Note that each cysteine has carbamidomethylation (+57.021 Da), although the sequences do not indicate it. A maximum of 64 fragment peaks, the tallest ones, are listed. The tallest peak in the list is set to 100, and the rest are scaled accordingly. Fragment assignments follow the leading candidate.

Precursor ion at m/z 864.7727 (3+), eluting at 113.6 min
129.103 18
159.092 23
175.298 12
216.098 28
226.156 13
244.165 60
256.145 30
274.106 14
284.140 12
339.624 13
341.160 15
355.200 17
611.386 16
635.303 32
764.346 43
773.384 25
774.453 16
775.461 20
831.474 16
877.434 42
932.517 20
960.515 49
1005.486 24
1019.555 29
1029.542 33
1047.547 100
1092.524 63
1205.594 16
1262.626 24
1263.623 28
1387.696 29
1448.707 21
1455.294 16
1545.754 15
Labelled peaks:
y2 244.165
y5 635.303
y6 764.346
y7 877.434
y8 1005.486
y9 1092.524
y10 1205.594
y11 1262.626
y12 1448.707
y13 1545.754
y13 2+ 773.384
b5 611.386
b6 774.453
b7 831.474
b8 960.515
b9 1047.547
b12 1387.696
y1-H2O 129.103
y2-H2O 226.156
y3-H2O 355.200
b9-H2O 1029.542
a8 932.517
a9 1019.555
int. SQ 216.098
int. PW-CO 256.145
int. GES 274.106
int. PW 284.140
int. PWG 341.160
Imm-W 159.092
y11 isotope 1263.623
Best match: DIRLLYGESPWGLSQIEFDEPK
Certainty: 99%
PTMs: none | Chemical formula: C119H178N28O37 | Bond coverage: 14 of 21 | From protein: Acetyl-CoA carboxylase isoform X1 (LOC113498903, A0A7E5W2N9) | Residues: 504-525 | Species: Trichoplusia ni | Order not fixed by the main ion series: D1-L5, F18-E20, P21-K22

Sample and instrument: The sample under study is from Trichoplusia ni. Conditions of this sample: strain: High Five cells; material: purified recombinant human UBR4/KCMF1/CALM1 complex with copurified insect proteins; extract: HisTrap affinity and size-exclusion purification. Proteins were cut into peptides with trypsin. The spectra come from Orbitrap Exploris 480, and fragmentation was by HCD.